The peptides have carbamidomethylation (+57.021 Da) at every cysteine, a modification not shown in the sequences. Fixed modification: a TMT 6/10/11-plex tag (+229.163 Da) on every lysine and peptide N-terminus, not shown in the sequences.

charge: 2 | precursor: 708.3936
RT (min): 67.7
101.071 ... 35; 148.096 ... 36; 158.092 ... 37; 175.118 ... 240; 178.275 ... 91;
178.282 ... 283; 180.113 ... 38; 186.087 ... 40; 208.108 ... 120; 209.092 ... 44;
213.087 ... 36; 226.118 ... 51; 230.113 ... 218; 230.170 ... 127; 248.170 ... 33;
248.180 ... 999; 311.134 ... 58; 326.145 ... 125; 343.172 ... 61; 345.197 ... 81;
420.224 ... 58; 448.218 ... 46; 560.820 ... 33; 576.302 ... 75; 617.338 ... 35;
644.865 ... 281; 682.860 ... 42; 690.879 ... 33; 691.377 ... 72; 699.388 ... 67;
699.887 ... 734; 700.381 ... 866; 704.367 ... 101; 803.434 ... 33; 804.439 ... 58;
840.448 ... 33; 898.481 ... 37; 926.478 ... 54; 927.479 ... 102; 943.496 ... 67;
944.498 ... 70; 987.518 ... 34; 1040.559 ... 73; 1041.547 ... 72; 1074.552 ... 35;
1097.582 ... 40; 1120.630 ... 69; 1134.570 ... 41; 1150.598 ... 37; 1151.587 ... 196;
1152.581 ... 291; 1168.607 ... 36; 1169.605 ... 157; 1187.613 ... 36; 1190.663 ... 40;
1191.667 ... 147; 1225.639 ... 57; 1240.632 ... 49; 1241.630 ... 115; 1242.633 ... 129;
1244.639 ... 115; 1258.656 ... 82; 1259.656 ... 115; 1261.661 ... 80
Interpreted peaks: 175.118 y1; 230.170 intact tag; 704.367 y7; 944.498 b8 isotope; 699.388 precursor-H2O^2; 943.496 b8; 343.172 y3-NH3; 926.478 b8-NH3; 158.092 y1-NH3; 101.071 imm(Q); 617.338 y6; 803.434 y8
Peptide matches:
#1 QPASVSGSLGQR, probability 0.85
#2 another sequence or form, probability 0.15
Theoretical neutral mass: 1414.7731 Da | Explained intensity: 12% | Bond coverage: 5 of 11 | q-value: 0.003 | Measured neutral mass: 1414.773 Da | Stretches of unproven order: Q1-S4, G7-S8, L9-Q11

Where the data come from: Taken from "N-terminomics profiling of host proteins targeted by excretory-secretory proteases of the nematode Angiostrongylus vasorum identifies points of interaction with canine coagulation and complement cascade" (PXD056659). The study covers Canis lupus familiaris and Angiostrongylus vasorum. Sample conditions: material: plasma (citrate); health: healthy; tmt channels: Angiostrongylus vasorum ESP-treated and PBS control, 5 dogs each; extract: post-polymer N-terminal peptides (TAILS). Proteins were digested with trypsin. The fragmentation method was HCD, and the measurements were made on Orbitrap Fusion Lumos.